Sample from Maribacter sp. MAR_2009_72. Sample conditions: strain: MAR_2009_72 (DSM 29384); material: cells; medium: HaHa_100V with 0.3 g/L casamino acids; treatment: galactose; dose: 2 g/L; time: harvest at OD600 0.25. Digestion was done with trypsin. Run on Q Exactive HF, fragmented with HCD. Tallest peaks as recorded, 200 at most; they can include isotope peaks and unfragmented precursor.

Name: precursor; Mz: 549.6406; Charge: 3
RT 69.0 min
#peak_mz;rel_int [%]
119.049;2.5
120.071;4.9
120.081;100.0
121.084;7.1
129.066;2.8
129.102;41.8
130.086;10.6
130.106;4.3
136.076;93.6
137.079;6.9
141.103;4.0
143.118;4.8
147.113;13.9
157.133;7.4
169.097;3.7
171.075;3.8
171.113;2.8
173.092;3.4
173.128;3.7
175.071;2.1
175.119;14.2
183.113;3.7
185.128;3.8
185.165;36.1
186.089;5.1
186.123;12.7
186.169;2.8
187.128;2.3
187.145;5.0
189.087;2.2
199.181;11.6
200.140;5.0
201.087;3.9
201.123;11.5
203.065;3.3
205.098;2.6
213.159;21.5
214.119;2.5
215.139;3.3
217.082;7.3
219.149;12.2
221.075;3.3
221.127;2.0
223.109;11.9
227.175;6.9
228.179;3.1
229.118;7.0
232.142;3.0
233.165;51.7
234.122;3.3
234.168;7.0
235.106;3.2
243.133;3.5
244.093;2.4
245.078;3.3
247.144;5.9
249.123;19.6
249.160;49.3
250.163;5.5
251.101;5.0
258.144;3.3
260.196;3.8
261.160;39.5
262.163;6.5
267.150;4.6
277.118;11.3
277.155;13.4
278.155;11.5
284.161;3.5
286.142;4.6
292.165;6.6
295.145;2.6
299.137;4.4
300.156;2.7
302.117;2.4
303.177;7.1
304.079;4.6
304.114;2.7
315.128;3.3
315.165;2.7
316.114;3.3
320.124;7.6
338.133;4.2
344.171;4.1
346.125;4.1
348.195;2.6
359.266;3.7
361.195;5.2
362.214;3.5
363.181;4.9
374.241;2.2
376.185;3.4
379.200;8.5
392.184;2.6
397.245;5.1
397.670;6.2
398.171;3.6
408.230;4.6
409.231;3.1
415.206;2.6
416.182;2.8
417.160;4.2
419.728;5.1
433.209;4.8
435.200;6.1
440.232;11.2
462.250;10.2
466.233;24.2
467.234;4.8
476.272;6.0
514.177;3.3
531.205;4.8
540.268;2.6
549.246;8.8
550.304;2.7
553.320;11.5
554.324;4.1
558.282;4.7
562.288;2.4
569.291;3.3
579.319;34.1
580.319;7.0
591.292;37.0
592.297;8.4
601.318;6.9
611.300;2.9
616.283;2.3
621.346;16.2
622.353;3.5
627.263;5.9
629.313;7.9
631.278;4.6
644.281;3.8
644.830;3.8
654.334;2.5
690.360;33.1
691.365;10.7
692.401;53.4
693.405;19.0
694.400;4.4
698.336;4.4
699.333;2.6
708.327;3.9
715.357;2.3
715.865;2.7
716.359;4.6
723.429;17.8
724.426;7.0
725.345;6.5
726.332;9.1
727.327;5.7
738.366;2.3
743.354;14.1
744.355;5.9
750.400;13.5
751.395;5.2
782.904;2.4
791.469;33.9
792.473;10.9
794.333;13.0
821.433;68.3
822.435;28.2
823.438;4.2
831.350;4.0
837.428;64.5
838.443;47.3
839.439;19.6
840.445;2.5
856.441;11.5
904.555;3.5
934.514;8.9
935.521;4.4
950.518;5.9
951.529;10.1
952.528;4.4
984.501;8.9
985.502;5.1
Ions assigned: y1-H2O = 129.102 | y1-NH3 = 130.086 | y1-H2O M+1 = 130.106 | y1 = 147.113 | a2 = 185.165 | a2 M+1 = 186.169 | b2 = 213.159 | y2 = 278.155 | internal EAN = 315.128 | internal DEA = 316.114 | internal TDE = 346.125 | y3 = 379.200 | internal TDEA = 417.160 | internal LSTM = 433.209 | y4 = 466.233 | y4 M+1 = 467.234 | b5-H2O = 540.268 | b5 = 558.282 | y5-NH3 = 562.288 | y5 = 579.319 | y5 M+1 = 580.319 | a6 = 601.318 | b6-H2O = 611.300 | b6 = 629.313 | y6 = 692.401 | y6 M+1 = 693.405 | a7 = 715.357 | b7-H2O = 725.345 | b7-NH3 = 726.332 | b7 = 743.354 | b7 M+1 = 744.355 | y7 = 791.469 | y7 M+1 = 792.473 | b8 = 856.441 | y8 = 904.555
Sequences that fit: {"LVTDEANIVILSTMK": "99%"}
Modified residues: none; Elemental formula: C72H127N17O24S; Theoretical neutral mass: 1645.8961 Da; Precursor error: +2.4 ppm; Matched intensity: 25%; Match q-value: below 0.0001; Order taken from the database: L1-V2, T3-E5